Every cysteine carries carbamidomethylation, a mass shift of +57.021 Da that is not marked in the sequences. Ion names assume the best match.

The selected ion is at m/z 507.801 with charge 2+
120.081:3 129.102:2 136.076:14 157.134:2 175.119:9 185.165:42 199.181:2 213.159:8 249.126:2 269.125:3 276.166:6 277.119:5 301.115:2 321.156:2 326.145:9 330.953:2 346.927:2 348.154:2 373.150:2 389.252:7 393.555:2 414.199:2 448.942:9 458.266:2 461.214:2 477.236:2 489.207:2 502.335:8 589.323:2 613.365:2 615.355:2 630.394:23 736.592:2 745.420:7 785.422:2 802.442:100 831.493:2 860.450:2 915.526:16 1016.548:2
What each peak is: 175.119 (y1); 185.165 (a2); 213.159 (b2); 276.166 (y2); 301.115 (internal GDQ); 389.252 (y3); 414.199 (internal LGDQ); 458.266 (y8^2); 502.335 (y4); 613.365 (y5-NH3); 630.394 (y5); 745.420 (y6); 785.422 (y7-NH3); 802.442 (y7); 915.526 (y8)
Plausible peptides: {"VLGDQLLTR": "99%"}
Modified residues: none | Molecular formula: C44H79N13O14 | Matched intensity: 75% | Order taken from the database: none

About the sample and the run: Taxon: Homo sapiens. The method of fragmentation was HCD.